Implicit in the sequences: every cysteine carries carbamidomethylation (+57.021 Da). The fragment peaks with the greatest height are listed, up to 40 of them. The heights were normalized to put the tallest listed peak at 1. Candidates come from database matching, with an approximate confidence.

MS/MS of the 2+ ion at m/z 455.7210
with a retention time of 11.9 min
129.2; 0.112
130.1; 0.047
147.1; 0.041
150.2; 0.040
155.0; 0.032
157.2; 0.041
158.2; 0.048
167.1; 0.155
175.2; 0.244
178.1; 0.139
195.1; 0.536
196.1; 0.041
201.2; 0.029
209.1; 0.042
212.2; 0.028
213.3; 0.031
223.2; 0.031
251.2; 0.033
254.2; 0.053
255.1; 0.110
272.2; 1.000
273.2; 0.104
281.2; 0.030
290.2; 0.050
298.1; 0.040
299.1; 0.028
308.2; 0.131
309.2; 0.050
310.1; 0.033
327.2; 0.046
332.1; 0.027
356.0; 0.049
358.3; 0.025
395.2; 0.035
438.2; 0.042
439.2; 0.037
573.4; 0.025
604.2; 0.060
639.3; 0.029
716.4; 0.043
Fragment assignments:
- 175.2: y1
- 272.2: y2
- 716.4: y6
- 195.1: b2
- 308.2: b3
- 395.2: b4
- 639.3: b6
- 157.2: y1-H2O
- 158.2: y1-NH3
- 254.2: y2-H2O
- 255.1: y2-NH3
- 178.1: b2-NH3
- 290.2: b3-H2O
- 167.1: a2
Matches:
1) GHLSEDPR [98%]
Formula: C37H59N13O14; Theoretical neutral mass: 909.4304 Da; Precursor mass error: -3.3 ppm; Cleavages seen: 5 of 7; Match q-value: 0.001; Protein: Sulfhydryl oxidase 2 (QSOX2, Q6ZRP7); Location: 517-524; Taxon: Homo sapiens; Cleavage: one end was not made by the enzyme; Stretches of unproven order: G1-H2, E5-D6

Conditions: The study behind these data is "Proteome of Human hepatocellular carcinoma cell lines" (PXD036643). The sample comes from Homo sapiens. Experimental condition: run type: fraction series; strain: HCCLM3; material: cultured cells; health: hepatocellular carcinoma; medium: DMEM with 10% fetal bovine serum; extract: whole-cell lysate tryptic peptides, high-pH reversed-phase fractionated; fraction: 1. The digesting enzyme was trypsin. The mass spectrometer used was Q Exactive HF, with HCD as the fragmentation method. Fragment tolerance: 0.5 m/z.